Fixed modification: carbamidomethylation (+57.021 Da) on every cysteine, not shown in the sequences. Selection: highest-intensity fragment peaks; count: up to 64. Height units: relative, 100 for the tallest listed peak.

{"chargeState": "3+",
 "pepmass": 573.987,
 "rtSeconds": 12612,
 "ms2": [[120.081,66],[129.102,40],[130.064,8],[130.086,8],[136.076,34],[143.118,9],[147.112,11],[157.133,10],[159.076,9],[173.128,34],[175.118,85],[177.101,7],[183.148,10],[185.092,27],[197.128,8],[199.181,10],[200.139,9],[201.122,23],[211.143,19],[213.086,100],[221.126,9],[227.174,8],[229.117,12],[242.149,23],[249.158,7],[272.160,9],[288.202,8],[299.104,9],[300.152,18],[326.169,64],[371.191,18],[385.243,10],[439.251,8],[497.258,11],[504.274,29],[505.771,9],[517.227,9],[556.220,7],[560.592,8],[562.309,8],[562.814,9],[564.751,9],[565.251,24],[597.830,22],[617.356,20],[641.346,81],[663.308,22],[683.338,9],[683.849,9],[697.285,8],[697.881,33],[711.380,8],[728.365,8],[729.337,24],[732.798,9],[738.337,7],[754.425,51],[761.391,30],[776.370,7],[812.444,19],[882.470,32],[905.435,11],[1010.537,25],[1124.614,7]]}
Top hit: PDLLSAIQQHISIER
Match confidence: very likely, 90%
Competing matches: none close
Modifications: none
Elemental formula: C75H126N22O24
Calculated monoisotopic mass: 1718.9315 Da
Share of listed intensity explained: 58%
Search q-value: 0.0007
Cleavage: one end was not made by the enzyme
Residues the ladder does not order: P1-D2, S12-E14
Marked peaks: 159.076 (internal-SA), 173.128 (internal-LS-CO), 175.118 (y(1)), 185.092 (a(2)), 199.181 (internal-LL-CO), 201.122 (internal-LS), 213.086 (b(2)), 227.174 (internal-LL), 229.117 (internal-DL), 242.149 (internal-IQ), 272.160 (internal-LSA), 326.169 (b(3)), 385.243 (internal-LLSA), 439.251 (b(4)), 497.258 (y(8)-NH3^2), 504.274 (y(4)), 505.771 (y(8)^2), 562.309 (y(9)^2), 562.814 (y(9)^2 iso1), 597.830 (y(10)^2), 617.356 (y(5)), 641.346 (y(11)^2), 697.881 (y(12)^2), 754.425 (y(6)), 882.470 (y(7)), 1010.537 (y(8))

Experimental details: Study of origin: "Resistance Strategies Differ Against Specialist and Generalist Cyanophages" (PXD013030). The sample: organism: Synechococcus; treatment: cyanophage infection. The digestion used trypsin. Fragmentation: HCD; instrument: Q Exactive.